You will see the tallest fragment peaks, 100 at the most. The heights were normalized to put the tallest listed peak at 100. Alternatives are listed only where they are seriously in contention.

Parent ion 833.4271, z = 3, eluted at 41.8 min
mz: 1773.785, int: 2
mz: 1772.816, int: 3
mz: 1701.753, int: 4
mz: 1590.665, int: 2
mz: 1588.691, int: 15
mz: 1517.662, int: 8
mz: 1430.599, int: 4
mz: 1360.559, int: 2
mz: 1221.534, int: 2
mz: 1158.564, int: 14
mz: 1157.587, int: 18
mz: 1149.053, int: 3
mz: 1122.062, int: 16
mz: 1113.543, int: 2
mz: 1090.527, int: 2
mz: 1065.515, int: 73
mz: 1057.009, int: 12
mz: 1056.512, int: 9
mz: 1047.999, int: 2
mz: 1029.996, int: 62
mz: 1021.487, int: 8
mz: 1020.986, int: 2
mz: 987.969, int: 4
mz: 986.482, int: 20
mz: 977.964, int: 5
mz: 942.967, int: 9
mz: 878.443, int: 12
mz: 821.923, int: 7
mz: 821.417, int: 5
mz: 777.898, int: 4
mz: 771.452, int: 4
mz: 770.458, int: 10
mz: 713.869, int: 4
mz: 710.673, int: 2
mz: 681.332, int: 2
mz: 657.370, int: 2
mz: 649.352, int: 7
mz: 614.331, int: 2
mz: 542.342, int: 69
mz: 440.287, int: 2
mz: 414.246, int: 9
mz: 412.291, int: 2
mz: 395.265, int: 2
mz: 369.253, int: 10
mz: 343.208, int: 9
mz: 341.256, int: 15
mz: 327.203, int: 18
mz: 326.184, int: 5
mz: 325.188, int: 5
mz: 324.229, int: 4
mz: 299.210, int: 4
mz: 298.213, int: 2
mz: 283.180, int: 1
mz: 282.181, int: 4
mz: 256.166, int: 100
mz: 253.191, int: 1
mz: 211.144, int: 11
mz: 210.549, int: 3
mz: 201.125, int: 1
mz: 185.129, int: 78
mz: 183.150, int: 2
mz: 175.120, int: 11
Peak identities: 175.120 -> y1; 343.208 -> y3; 414.246 -> y4; 542.342 -> y5; 657.370 -> y6; 770.458 -> y7; 649.352 -> y12 2+; 713.869 -> y13 2+; 777.898 -> y14 2+; 821.417 -> y15 2+; 878.443 -> y16 2+; 942.967 -> y17 2+; 986.482 -> y18 2+; 1029.996 -> y19 2+; 1065.515 -> y20 2+; 1122.062 -> y21 2+; 1157.587 -> y22 2+; 185.129 -> b2; 256.166 -> b3; 369.253 -> b4; 440.287 -> b5; 326.184 -> y3-NH3; 977.964 -> y18-NH3 2+; 1020.986 -> y19-H2O 2+; 1021.487 -> y19-NH3 2+; 1056.512 -> y20-H2O 2+; 1057.009 -> y20-NH3 2+; 1113.543 -> y21-NH3 2+; 1149.053 -> y22-NH3 2+; 341.256 -> a4; 412.291 -> a5; 298.213 -> int(LAI); 821.923 -> y15 2+ 13C
Shortlist:
1. ALAIASSENSQEAANRDLDKAPAR: confident
Mods: none | Formula: C102H172N34O39 | Calculated mass: 2497.2521 Da | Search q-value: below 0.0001 | From protein: Acetyl-coA carboxylase (BN1205_071180, V4YZX5) | Position in protein: 2171-2194 | Taxon: Toxoplasma gondii | Precursor neutral mass: 2497.259 Da | Order not fixed by the main ion series: A1-L2, A13-D17, P22-A23

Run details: organism=Toxoplasma gondii RH. Sample details: strain: RH; material: tachyzoites (purified from human foreskin fibroblasts); treatment: biotin 160 µM; time: 18 h; medium: D10 medium on human foreskin fibroblasts; extract: streptavidin pull-down of biotinylated proteins, on-bead trypsin digest. For digestion, trypsin was used. Which instrument? Q Exactive.